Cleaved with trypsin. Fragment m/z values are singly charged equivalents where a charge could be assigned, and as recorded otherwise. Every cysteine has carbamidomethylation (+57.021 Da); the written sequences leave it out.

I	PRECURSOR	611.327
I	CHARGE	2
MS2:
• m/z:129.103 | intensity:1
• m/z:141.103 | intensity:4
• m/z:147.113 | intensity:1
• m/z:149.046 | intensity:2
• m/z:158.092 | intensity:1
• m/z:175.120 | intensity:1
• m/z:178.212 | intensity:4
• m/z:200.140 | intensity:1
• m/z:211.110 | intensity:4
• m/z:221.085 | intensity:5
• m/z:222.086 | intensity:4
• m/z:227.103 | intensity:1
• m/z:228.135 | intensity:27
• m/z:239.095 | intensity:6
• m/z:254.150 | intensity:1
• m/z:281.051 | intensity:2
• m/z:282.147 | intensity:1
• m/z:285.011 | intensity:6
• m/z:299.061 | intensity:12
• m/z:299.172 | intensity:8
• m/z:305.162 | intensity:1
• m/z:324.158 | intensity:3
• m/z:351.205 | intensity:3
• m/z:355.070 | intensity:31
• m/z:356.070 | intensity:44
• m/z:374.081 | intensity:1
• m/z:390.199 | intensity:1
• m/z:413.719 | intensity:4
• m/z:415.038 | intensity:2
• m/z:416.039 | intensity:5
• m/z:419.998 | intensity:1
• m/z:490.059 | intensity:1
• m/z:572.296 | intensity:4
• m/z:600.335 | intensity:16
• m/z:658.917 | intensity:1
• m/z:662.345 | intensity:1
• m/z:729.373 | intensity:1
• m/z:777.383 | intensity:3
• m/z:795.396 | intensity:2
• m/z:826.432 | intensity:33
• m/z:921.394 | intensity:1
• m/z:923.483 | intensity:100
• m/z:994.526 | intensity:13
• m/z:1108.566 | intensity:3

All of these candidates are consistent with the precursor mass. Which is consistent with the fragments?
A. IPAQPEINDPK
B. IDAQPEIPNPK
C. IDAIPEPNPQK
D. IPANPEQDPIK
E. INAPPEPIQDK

E, namely INAPPEPIQDK.

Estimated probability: 99%
Fragment assignments: y1 = 147.113, y3 = 390.199, y5 = 600.335, y6 = 729.373, y7 = 826.432, y7 2+ = 413.719, y8 = 923.483, y9 = 994.526, y10 = 1108.566, b2 = 228.135, b3 = 299.172, y1-H2O = 129.103, b2-NH3 = 211.110, b3-NH3 = 282.147, a2 = 200.140, internal PE = 227.103, internal PPE = 324.158